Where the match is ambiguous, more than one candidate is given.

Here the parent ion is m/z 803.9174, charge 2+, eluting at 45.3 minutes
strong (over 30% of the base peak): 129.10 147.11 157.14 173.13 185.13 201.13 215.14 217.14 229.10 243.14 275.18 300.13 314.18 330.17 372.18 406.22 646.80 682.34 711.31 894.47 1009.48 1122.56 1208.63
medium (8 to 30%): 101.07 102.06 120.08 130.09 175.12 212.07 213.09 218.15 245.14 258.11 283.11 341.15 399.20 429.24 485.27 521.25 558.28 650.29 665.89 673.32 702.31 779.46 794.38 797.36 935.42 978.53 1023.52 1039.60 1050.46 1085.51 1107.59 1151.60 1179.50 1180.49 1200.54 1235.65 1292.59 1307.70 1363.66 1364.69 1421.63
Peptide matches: {"NNAVTEANYAAVEIK": "high, 90%"}
Modifications: none | Molecular formula: C69H111N19O25 | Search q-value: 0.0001
Peak labels: 682.34 -> b7-H2O | 300.13 -> b3 | 229.10 -> b2 | 1208.63 -> y11 | 147.11 -> y1 | 129.10 -> y1-H2O | 130.09 -> y1-NH3 | 978.53 -> y9 | 1307.70 -> y12 | 399.20 -> b4 | 1107.59 -> y10 | 797.36 -> b8-NH3 | 212.07 -> b2-NH3 | 102.06 -> E immonium | 283.11 -> b3-NH3

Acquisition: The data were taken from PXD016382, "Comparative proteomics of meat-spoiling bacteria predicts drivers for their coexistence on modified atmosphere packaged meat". The sample: material: bacterial cells; medium: meat simulation medium; time: exponential growth phase. enzyme=trypsin. Acquisition: HCD on Q Exactive HF-X.